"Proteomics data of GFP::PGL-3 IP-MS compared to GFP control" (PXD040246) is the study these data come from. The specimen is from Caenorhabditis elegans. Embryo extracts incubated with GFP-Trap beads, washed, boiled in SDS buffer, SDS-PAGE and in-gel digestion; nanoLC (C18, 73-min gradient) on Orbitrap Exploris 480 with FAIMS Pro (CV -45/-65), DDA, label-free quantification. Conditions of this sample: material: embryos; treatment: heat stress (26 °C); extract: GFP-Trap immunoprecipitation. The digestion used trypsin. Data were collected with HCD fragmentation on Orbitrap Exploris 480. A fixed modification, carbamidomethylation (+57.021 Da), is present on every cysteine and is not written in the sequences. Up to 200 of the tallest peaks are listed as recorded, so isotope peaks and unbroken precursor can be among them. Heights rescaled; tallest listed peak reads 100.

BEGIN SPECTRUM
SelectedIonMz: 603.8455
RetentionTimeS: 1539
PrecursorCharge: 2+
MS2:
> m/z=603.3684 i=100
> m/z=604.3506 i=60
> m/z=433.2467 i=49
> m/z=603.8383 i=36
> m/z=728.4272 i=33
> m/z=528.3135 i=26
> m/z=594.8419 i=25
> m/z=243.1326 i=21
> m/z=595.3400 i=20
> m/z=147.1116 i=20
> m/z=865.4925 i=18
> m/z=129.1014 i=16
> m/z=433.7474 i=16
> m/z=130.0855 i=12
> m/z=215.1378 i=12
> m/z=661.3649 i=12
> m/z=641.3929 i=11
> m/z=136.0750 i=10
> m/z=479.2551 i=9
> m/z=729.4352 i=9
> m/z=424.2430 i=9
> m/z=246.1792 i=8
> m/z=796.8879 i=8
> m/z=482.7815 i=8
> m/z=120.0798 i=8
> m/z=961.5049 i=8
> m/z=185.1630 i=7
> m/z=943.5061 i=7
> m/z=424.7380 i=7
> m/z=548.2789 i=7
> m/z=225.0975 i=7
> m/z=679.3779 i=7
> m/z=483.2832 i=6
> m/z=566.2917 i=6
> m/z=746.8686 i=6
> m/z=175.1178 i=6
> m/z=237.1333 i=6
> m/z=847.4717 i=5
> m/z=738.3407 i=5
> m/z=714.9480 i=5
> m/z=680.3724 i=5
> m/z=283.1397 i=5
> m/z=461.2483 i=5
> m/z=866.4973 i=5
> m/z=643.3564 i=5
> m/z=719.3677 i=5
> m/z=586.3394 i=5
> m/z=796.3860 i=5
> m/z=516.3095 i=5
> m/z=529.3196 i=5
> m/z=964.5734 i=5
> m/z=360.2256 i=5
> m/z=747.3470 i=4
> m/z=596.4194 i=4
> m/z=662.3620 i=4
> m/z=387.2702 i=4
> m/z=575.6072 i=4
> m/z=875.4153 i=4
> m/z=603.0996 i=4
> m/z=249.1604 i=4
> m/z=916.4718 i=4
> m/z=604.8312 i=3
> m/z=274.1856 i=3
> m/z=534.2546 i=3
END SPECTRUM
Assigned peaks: [(147.1116, "y1 +K"), (246.1792, "y2 +V"), (360.2256, "y3 +N"), (528.3135, "y5 +PA"), (641.3929, "y6 +L"), (728.4272, "y7 +S"), (865.4925, "y8 +H"), (433.2467, "y8 2+"), (964.5734, "y9 +V"), (482.7815, "y9 2+"), (243.1326, "b2 +EL"), (479.2551, "b4 +VH"), (566.2917, "b5 +S"), (679.3779, "b6 +L"), (847.4717, "b8 +PA"), (424.2430, "b8 2+"), (961.5049, "b9 +N"), (129.1014, "y1-H2O"), (130.0855, "y1-NH3"), (424.7380, "y8-NH3 2+"), (461.2483, "b4-H2O"), (548.2789, "b5-H2O"), (661.3649, "b6-H2O"), (943.5061, "b9-H2O"), (215.1378, "a2"), (594.8419, "precursor-H2O 2+"), (225.0975, "internal HS"), (237.1333, "internal VH"), (283.1397, "internal PAN"), (433.7474, "y8 2+ iso1"), (483.2832, "y9 2+ iso1"), (529.3196, "y5 iso1"), (595.3400, "precursor-H2O 2+ iso1"), (662.3620, "b6-H2O iso1"), (729.4352, "y7 iso1"), (866.4973, "y8 iso1")]
Ranked matches:
* ELVHSLPANVK (very strong, 99%)
Modifications: none
Formula: C54H91N15O16
Theoretical neutral mass: 1205.6768 Da
Precursor error: -0.3 ppm
Matched intensity: 57%
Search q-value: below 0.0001
Taxon: Caenorhabditis elegans
Order not shown by the fragments: E1-L2, P7-A8